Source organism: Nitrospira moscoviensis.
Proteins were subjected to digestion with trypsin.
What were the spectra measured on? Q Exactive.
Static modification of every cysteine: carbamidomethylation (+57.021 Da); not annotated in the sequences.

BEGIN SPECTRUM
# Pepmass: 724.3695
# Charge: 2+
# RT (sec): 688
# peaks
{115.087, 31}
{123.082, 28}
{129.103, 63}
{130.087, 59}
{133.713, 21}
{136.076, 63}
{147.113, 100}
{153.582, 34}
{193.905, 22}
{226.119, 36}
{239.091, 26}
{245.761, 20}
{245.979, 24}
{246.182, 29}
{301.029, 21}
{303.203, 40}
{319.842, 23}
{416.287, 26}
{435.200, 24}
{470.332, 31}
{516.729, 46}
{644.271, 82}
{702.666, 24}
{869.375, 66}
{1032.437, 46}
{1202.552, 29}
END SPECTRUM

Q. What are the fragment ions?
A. y(1)-18 129.103, y(1)-17 130.087, imm. Y 136.076, y(1) 147.113, int(PQ) 226.119, y(2) 246.182, y(3) 303.203, y(4) 416.287, b(8)^2 435.200, b(9)^2 516.729, b(6) 644.271, b(8) 869.375, b(9) 1032.437, b(11) 1202.552

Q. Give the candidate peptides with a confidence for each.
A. NGRDSNPQYLGVK
Chance of being right: 0.99